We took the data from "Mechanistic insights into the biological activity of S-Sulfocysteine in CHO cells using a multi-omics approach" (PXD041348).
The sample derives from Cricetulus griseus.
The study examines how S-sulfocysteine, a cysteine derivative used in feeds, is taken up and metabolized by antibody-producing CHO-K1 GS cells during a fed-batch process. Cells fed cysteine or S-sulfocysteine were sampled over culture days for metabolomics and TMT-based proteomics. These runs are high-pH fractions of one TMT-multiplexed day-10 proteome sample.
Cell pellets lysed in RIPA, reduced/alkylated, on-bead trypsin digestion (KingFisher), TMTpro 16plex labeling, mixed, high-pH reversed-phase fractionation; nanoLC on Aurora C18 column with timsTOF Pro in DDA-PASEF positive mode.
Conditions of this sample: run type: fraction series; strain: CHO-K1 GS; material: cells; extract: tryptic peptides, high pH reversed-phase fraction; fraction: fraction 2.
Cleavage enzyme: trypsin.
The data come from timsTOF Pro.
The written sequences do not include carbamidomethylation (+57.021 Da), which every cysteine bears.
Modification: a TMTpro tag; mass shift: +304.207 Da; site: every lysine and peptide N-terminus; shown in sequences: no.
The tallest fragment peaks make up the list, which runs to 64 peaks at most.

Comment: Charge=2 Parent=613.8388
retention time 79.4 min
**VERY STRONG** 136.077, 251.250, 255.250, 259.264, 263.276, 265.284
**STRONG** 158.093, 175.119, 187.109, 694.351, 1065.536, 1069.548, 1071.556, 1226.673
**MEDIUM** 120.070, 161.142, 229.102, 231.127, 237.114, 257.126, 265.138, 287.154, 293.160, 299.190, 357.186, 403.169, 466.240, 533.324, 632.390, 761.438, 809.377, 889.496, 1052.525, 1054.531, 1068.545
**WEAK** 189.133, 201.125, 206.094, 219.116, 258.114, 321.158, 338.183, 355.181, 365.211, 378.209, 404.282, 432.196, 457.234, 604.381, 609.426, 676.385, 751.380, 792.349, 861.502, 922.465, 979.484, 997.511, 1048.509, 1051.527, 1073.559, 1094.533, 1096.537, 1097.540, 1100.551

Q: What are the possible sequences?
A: LDVEQYR (confident, 99%)

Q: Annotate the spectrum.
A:
y1: 175.119
y2: 338.183
y3: 466.240
y5: 694.351
y6: 809.377
b2: 533.324
b3: 632.390
b4: 761.438
b5: 889.496
y1-NH3: 158.093
y2-NH3: 321.158
y6-NH3: 792.349
a5: 861.502
prec: 1226.673
immonium Y: 136.077

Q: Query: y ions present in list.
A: y1, y2, y3, y5 and y6.

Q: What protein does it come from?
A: Glycerol-3-phosphate dehydrogenase (Gpd2, G3HT22), residues 129 to 135.

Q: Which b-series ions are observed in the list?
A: b2, b3, b4 and b5.